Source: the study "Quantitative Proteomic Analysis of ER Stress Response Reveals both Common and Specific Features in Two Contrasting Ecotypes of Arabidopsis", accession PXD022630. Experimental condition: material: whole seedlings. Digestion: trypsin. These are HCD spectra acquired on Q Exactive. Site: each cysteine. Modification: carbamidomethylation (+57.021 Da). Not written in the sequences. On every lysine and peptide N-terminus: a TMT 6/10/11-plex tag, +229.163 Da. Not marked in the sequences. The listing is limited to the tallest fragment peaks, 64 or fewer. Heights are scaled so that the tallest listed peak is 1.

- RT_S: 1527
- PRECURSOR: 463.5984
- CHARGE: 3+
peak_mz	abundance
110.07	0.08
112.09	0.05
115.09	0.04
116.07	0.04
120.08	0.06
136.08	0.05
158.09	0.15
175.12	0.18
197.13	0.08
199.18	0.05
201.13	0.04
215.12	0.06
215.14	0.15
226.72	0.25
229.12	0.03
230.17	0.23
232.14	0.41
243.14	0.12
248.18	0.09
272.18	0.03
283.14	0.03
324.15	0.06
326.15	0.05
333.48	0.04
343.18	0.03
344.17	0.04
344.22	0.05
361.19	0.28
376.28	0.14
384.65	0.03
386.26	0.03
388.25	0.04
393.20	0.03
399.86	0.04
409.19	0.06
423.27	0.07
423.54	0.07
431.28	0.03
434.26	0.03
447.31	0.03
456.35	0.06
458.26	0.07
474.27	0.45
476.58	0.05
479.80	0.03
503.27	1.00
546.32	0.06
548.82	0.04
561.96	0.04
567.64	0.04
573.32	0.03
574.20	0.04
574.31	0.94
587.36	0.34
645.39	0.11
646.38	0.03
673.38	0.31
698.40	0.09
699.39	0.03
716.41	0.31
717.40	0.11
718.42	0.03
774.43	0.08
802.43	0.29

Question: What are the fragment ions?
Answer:
175.12: y1
232.14: y2
361.19: y3
474.27: y4
587.36: y5
716.41: y6
388.25: b2
503.27: b3
574.31: b4
673.38: b5
802.43: b6
158.09: y1-17
215.12: y2-17
343.18: y3-18
698.40: y6-18
546.32: a4
645.39: a5
774.43: a6
201.13: internal VE-28
215.14: internal EI-28
229.12: internal VE
243.14: internal EI
112.09: imm. R-17
230.17: cleaved tag
717.40: y6 13C

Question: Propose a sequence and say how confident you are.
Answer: GTDAVEILEGR (almost certain)

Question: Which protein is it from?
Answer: Phragmoplastin DRP1A (DRP1A, P42697), residues 219 to 229 (shared; other genes: 1).

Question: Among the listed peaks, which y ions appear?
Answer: y1, y2, y3, y4, y5 and y6.

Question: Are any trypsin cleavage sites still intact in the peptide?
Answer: No, none.

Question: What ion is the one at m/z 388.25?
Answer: m/z 388.25 = b2; the first 2 residues (GT), charge 1+.